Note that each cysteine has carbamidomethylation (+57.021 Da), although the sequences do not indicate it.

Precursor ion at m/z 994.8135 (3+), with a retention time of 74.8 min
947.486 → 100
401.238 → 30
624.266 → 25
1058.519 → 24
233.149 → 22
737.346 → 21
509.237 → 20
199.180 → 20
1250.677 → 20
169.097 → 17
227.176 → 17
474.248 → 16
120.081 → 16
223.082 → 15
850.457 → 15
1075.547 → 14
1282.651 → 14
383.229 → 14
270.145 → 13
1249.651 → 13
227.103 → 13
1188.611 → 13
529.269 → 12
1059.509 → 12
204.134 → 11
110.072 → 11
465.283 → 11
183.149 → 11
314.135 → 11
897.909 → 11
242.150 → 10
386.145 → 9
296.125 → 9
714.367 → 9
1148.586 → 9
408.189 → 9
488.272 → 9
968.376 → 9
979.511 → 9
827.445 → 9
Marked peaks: 408.189 (y3) | 509.237 (y4) | 624.266 (y5) | 737.346 (y6) | 947.486 (y8) | 474.248 (y8(2+)) | 1075.547 (y9) | 1188.611 (y10) | 227.176 (b2) | 714.367 (b6) | 827.445 (b7) | 1058.519 (y9-NH3) | 529.269 (y9-H2O(2+)) | 199.180 (a2) | 242.150 (internal QL) | 120.081 (imm. F)
Candidate: LLEETQLDM[+15.9949]SEFDNLLQPIIDTCTK [90%]
Mods: oxidation on M9
Theoretical neutral mass: 2981.4250 Da
Precursor mass error: -2.1 ppm
Backbone bonds with an ion: 10 of 24
Source protein: Calcium homeostasis endoplasmic reticulum protein (Cherp, Q8CGZ0)
Taxon: Mus musculus
Precursor neutral mass: 2981.419 Da
Stretches of unproven order: E3-Q6, D8-L15, P18-I19, C23-K25

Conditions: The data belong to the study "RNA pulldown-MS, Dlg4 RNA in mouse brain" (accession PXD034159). Sample: Mus musculus. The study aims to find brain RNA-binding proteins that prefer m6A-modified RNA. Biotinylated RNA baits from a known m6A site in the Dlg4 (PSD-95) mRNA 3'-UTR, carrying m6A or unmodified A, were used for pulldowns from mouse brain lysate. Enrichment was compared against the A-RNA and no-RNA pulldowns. Sample details: material: brain lysate; extract: RNA pulldown eluate (biotin elution). Digested with trypsin. Spectra from Q Exactive HF.